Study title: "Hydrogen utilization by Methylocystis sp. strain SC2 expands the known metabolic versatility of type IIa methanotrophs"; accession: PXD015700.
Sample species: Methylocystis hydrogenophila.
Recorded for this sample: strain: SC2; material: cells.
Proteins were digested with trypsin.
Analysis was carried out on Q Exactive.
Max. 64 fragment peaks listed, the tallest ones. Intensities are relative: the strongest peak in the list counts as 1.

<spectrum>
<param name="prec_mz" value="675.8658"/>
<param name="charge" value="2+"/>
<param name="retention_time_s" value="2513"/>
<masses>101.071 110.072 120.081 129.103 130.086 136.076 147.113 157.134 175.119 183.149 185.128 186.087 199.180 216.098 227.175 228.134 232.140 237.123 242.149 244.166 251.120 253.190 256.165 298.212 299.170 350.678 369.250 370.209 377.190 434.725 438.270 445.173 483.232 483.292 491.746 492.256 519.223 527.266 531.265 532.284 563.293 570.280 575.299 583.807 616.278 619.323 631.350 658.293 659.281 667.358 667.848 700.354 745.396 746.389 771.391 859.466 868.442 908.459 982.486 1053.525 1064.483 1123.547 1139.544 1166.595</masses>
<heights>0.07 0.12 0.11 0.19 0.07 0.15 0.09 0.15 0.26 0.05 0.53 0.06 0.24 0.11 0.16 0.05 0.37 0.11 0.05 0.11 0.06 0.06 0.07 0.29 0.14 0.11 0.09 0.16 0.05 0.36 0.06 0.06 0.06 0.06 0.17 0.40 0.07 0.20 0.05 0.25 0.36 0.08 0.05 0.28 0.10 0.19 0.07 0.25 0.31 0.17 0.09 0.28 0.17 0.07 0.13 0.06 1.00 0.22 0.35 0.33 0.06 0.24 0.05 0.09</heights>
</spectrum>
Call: IAIANPAHAPYGR
Reliability: 0.99
Other contenders: -
Chemical formula: C61H95N19O16 | Theoretical neutral mass: 1349.7204 Da | Matched intensity: 65% | Source protein: Molybdate ABC transporter substrate-binding protein (modA, A0ABX6EJX8) | Residues whose order the peaks leave open: P10-Y11
Fragment matches: imm(H) = 110.072, imm(Y) = 136.076, a2 = 157.134, y1 = 175.119, b2 = 185.128, int AN = 186.087, y2 = 232.140, int AIA = 256.165, b3 = 298.212, int IAN = 299.170, y6++ = 350.678, b4 = 369.250, int AIAN = 370.209, y3-H2O = 377.190, y8++ = 434.725, y9-NH3++ = 483.232, b5 = 483.292, y9++ = 491.746, y4 = 492.256, y10++ = 527.266, y5 = 563.293, y11-NH3++ = 575.299, y11++ = 583.807, y12++ = 619.323, precursor-NH3++ = 667.358, y6 = 700.354, y7 = 771.391, y8 = 868.442, y9 = 982.486, y10 = 1053.525, y11 = 1166.595
Apparently also in the isolation window: ILSQYNVGAQTR (2+), giving b2 = 227.175, y5 = 532.284, y6 = 631.350, y7 = 745.396, y8 = 908.459, y10 = 1123.547